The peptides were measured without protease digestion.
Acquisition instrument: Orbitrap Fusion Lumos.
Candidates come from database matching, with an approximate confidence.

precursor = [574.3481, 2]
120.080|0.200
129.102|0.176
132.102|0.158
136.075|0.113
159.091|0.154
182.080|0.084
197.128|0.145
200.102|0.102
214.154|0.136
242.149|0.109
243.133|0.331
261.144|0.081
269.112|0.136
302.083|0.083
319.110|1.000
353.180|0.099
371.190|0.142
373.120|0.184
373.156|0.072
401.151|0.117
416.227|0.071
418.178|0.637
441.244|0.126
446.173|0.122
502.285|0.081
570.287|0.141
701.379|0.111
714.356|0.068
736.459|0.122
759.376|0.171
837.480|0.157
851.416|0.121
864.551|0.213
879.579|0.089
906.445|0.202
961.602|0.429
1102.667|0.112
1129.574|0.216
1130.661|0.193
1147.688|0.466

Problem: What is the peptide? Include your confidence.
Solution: WPKILKISY
Certainty: 0.99

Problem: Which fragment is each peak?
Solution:
* 136.075 = imm(Y)
* 159.091 = imm(W)
* 182.080 = y1
* 269.112 = y2
* 736.459 = y6
* 864.551 = y7
* 879.579 = b7
* 961.602 = y8
* 1147.688 = p

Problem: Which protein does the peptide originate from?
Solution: Band 4.1-like protein 1 (EPB41L1, Q9H4G0, Homo sapiens), residues 321 to 329; number of other genes with the same peptide: 1.

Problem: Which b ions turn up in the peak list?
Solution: b7.